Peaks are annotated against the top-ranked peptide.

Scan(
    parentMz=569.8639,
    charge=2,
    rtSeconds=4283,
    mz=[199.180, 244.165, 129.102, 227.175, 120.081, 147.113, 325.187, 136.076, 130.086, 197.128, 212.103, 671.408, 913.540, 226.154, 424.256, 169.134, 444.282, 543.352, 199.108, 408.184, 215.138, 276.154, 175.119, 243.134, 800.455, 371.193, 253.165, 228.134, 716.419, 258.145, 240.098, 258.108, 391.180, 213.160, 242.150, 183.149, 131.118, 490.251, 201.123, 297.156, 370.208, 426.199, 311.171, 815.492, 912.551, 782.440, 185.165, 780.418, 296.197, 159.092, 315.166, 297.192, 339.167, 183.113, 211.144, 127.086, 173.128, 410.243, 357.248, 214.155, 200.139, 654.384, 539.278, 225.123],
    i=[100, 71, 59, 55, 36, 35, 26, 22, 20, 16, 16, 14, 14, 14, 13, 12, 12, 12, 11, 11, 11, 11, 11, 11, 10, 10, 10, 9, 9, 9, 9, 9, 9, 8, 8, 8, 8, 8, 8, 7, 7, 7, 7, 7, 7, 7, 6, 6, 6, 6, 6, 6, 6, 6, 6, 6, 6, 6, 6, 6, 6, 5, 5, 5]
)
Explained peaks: 147.113 = y(1)+ +K, 244.165 = y(2)+ +P, 357.248 = y(3)+ +L, 444.282 = y(4)+ +S, 543.352 = y(5)+ +V, 671.408 = y(6)+ +Q, 912.551 = y(8)+ +LQ, 227.175 = b(2)+ +LL, 129.102 = y(1)-H2O+, 130.086 = y(1)-NH3+, 226.154 = y(2)-H2O+, 654.384 = y(6)-NH3+, 782.440 = y(7)-NH3+, 199.180 = a(2)+, 297.156 = internal QVS-H2O, 315.166 = internal QVS, 370.208 = internal LQQ
First choice: LLLQQVSLPK
Conf.: firm
Modified residues: none | Precursor error: +1.0 ppm | Explained intensity: 49%

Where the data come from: The proteins underwent trypsin digestion. Acquired on Q Exactive.